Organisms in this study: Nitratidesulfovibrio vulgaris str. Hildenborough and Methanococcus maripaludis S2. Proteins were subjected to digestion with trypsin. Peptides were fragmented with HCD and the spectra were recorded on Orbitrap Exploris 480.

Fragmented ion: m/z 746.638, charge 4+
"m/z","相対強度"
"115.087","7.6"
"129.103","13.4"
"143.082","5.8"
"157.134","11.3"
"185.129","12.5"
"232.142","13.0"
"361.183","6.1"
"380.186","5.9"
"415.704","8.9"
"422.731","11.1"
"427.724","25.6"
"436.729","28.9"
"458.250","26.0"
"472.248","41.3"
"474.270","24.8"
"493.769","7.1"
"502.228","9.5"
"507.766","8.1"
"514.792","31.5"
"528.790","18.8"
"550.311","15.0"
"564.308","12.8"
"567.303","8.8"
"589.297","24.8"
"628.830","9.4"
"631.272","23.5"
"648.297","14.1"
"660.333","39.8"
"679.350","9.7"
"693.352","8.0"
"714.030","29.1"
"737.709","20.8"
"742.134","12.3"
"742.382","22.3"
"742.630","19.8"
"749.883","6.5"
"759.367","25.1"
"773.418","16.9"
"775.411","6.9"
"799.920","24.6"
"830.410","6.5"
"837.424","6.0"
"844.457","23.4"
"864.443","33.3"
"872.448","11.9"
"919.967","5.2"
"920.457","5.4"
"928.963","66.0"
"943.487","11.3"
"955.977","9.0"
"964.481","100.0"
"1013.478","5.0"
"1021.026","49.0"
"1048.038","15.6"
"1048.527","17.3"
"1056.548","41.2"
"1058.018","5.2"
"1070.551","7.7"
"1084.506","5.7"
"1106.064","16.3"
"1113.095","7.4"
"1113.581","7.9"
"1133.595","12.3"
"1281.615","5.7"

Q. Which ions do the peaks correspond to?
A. y2 +GR (232.142), y3 +E (361.183), y4 +I (474.270), y5 +D (589.297), y6 +A (660.333), y7 +L (773.418), y8 +A (844.457), y8++ (422.731), y12++ (679.350), y14++ +LQ (799.920), y15++ +E (864.443), y16++ +E (928.963), y17++ +A (964.481), y18++ +L (1021.026), y20++ +LA (1113.095), b4 (502.228), b5 +E (631.272), b6 +K (759.367), b6++ (380.186), b7 +L (872.448), b7++ (436.729), b8 +A (943.487), b8++ (472.248), b9++ +L (528.790), b10++ +A (564.308), b11++ +E (628.830), b12++ +E (693.352), b18+++ (714.030), b19++ +A (1106.064), b19+++ (737.709), b22+++ +LAD (837.424), y16-NH3++ (920.457), y17-NH3++ (955.977), y19-NH3++ (1048.038), b7-H2O++ (427.724), parent-H2O++++ (742.134), internal LA-CO (157.134), internal LA (185.129), parent-H2O++++ isotope (742.382), parent-H2O++++ 2nd isotope (742.630)

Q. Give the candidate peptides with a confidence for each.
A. SREEEKLALAEELQRQNDALADIEGR (prob. 99%)

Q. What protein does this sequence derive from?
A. Uncharacterized protein (DVU_1455, Q72C29, Nitratidesulfovibrio vulgaris), residues 109 to 134.

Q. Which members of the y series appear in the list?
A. y2, y3, y4, y5, y6, y7, y8, y12, y14, y15, y16, y17, y18 and y20.

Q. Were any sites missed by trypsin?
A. Missed sites: 3, after R2, K6 and R15.